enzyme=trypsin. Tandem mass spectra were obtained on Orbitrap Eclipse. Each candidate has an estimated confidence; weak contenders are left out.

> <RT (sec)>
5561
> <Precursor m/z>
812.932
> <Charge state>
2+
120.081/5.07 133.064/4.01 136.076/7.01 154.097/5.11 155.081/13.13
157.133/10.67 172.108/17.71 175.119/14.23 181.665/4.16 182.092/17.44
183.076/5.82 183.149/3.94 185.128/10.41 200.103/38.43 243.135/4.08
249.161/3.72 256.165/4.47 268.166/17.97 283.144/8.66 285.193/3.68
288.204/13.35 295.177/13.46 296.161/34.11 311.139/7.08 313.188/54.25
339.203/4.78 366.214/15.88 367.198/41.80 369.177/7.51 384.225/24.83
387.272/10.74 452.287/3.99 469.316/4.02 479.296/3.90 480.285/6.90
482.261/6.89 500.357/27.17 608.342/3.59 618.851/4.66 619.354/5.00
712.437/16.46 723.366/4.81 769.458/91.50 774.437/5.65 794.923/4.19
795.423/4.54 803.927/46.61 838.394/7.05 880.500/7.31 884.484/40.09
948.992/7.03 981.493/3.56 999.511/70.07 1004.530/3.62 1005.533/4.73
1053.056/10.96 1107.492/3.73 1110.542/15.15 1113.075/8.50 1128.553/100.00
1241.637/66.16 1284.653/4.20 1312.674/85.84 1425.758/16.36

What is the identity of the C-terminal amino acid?
R (arginine).

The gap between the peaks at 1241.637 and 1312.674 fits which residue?
With a residue mass of 71.037, alanine (A) matches the gap of 71.037.

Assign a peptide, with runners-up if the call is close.
QAIALEDDGPDLVLR
Match probability: 0.99

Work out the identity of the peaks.
ion	m/z
y1+	175.119
y2+	288.204
y3+	387.272
y4+	500.357
y6+	712.437
y7+	769.458
y8+	884.484
y9+	999.511
y10+	1128.553
y11+	1241.637
y12+	1312.674
y13+	1425.758
b2+	200.103
b3+	313.188
b4+	384.225
y9-H2O+	981.493
y10-H2O+	1110.542
b2-H2O+	182.092
b2-NH3+	183.076
b3-H2O+	295.177
b3-NH3+	296.161
b4-H2O+	366.214
b4-NH3+	367.198
b5-H2O+	479.296
b5-NH3+	480.285
b6-H2O+	608.342
b7-H2O+	723.366
b8-H2O+	838.394
b11-H2O+	1107.492
a2+	172.108
a3+	285.193
prec-H2O++	803.927
internal GP	155.081
internal AI-CO	157.133
internal AI	185.128
internal LE	243.135
internal AIA	256.165

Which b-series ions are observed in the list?
b2, b3 and b4.

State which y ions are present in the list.
y1, y2, y3, y4, y6, y7, y8, y9, y10, y11, y12 and y13.

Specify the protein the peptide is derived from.
Probable poly(A) polymerase PcnA (Polynucleotide adenylyltransferase) (NTP polymerase) (RNA adenylating enzyme) (Poly(A) polymerase) (pcnA, L7N672), residues 278 to 292.

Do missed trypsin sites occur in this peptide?
Count: 0.